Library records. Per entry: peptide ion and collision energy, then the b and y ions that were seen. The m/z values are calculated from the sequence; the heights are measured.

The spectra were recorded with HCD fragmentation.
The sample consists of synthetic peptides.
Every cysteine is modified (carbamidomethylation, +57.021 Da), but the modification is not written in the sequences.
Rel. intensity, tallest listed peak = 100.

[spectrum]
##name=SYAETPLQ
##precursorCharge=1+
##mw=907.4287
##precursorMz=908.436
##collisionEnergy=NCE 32
        MZ Height (%)        ion
   147.076         41         y1
   251.103         14         b2
   260.160         23         y2
   322.140         13         b3
   357.213        100         y3
   451.182          5         b4
   458.261         16         y4
   552.230          5         b5

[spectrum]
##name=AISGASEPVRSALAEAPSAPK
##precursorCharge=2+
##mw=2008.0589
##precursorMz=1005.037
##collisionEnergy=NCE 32
        MZ Height (%)        ion
   147.113         11         y1
   244.166        100         y2
   315.203         14         y3
   499.287         46         y5
   570.325         14         y6
   655.857          7    b14(2+)
   697.394          7    y14(2+)
   699.367          4         y7
   720.378          7    b15(2+)
   770.404          4         y8
   912.976          7    y19(2+)
  1126.585          7        b12
  1239.669          7        b13
  1310.706          7        b14
  1393.780          7        y14
  1439.749         36        b15
  1510.786         43        b16
  1694.871          7        b18
  1737.913         25        y18
  1765.908         32        b19

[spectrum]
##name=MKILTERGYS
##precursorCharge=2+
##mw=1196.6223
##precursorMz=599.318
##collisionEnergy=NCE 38
        MZ Height (%)        ion
   106.050          2         y1
   260.143         38         b2
   373.227         35         b3
   482.236         12         y4
   486.311          3         b4
   533.798          7     y9(2+)
   611.278         10         y5
   712.326         44         y6
   825.410         93         y7
   938.494        100         y8
  1066.589          9         y9

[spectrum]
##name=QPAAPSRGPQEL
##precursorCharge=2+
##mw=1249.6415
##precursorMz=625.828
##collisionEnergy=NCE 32
        MZ Height (%)        ion
   132.102          3         y1
   226.119          3         b2
   261.145          1         y2
   297.156          2         b3
   368.193          1         b4
   442.235         19     y8(2+)
   477.754          3     y9(2+)
   486.256          2         y4
   560.281          8    b11(2+)
   561.799          4    y11(2+)
   699.378          2         y6
   786.410          7         y7
   883.463        100         y8
   954.500         11         y9
  1025.537         39        y10
  1122.590          2        y11

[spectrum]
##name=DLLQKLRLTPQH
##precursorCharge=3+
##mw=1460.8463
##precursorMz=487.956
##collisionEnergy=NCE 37
        MZ Height (%)        ion
   156.077        100         y1
   229.118         27         b2
   284.135          2         y2
   342.202          3         b3
   376.214          1     y6(2+)
   381.188         16         y3
   432.756          3     y7(2+)
   434.274          2     b7(2+)
   482.236          1         y4
   496.804         12     y8(2+)
   541.340          2     b9(2+)
   560.833         12     y9(2+)
   617.375         15    y10(2+)
   751.421          2         y6
   864.505          4         y7
   992.600          4         y8
  1081.673          1         b9

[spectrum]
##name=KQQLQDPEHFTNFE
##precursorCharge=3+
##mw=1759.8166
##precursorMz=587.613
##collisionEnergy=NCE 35
        MZ Height (%)        ion
   148.060        100         y1
   257.161          7         b2
   295.129         25         y2
   313.685          1     b5(2+)
   385.219         21         b3
   498.303         19         b4
   552.775         35     b9(2+)
   626.309         10    b10(2+)
   676.833         15    b11(2+)
   733.855         38    b12(2+)
   741.389         40         b6
   807.389          5    b13(2+)
   967.484         18         b8
  1104.543          5         b9